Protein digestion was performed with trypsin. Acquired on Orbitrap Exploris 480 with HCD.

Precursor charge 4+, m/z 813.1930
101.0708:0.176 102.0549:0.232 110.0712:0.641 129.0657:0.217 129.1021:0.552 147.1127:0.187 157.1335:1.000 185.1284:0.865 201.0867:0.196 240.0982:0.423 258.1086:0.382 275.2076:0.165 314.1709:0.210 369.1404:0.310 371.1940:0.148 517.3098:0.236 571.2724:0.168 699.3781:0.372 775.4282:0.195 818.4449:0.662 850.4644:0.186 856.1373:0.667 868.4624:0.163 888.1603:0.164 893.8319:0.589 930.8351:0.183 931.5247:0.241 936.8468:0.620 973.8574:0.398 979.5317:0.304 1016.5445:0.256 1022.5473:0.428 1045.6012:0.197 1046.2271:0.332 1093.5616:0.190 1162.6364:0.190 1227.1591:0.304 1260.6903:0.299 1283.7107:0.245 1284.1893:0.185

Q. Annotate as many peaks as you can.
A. immonium Q 101.0708 | immonium E 102.0549 | immonium H 110.0712 | y1-H2O 129.1021 | y1 147.1127 | a2 157.1335 | b2 185.1284 | internal AE 201.0867 | internal EQ-H2O 240.0982 | internal EQ 258.1086 | y2 275.2076 | b3 314.1709 | internal QEL 371.1940 | y4 517.3098 | b5 571.2724 | y12^2+ 699.3781 | y20^3+ 775.4282 | y21^3+ 818.4449 | y22^3+ 856.1373 | y23^3+ 893.8319 | y24^3+ 936.8468 | y25^3+ 979.5317 | y26^3+ 1022.5473 | y9 1045.6012 | y27^3+ 1046.2271 | y20^2+ 1162.6364 | y21^2+ 1227.1591 | y11 1260.6903 | y22^2+ 1283.7107

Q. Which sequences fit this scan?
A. LAEQELIETSERVQLLHSQNTSLINQKK (99%)

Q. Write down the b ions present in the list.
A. b2, b3 and b5.

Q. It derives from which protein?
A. Myosin-6 (Myh6, Q02566), residues 1703 to 1730; number of other genes with the same peptide: 1.